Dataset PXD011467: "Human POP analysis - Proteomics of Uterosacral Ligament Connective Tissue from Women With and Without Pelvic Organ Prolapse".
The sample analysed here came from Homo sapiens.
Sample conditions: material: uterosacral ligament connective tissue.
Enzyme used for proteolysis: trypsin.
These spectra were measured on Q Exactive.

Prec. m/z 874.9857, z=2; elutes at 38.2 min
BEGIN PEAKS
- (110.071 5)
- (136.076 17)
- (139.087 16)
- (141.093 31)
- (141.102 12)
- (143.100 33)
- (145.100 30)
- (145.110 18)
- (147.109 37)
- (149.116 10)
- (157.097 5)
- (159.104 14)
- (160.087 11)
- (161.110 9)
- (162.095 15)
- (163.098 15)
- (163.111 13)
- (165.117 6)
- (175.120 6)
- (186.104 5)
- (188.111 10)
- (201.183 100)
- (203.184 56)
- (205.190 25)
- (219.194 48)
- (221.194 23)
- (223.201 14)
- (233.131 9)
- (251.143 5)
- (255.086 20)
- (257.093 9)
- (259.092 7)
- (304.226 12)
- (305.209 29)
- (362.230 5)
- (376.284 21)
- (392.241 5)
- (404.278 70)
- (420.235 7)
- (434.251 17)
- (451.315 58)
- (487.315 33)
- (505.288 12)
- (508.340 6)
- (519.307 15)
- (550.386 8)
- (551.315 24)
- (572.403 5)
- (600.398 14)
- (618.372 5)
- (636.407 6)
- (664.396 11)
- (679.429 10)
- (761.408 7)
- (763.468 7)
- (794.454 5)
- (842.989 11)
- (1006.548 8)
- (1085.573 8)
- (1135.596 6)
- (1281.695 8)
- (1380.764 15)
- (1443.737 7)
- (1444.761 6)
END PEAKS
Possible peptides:
#1 [+304.2054]-VM[+15.9949]IYQDEVK[+304.2054]	high
Calculated monoisotopic mass: 1747.9640 Da; Precursor error: -4.1 ppm; Backbone bonds with an ion: 7 of 8; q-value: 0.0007; Neutral mass: 1747.957 Da
Fragment ions:
  136.08 immonium Y
  305.21 whole tag
  376.28 a1
  404.28 b1
  451.32 y1
  487.32 b2-CH4SO
  550.39 y2
  551.32 b2
  600.40 b3-CH4SO
  636.41 a3
  664.40 b3
  679.43 y3
  794.45 y4
  842.99 precursor-CH4SO²⁺
  1006.55 b6-CH4SO
  1085.57 y6
  1135.60 b7-CH4SO
  1281.70 y8-CH4SO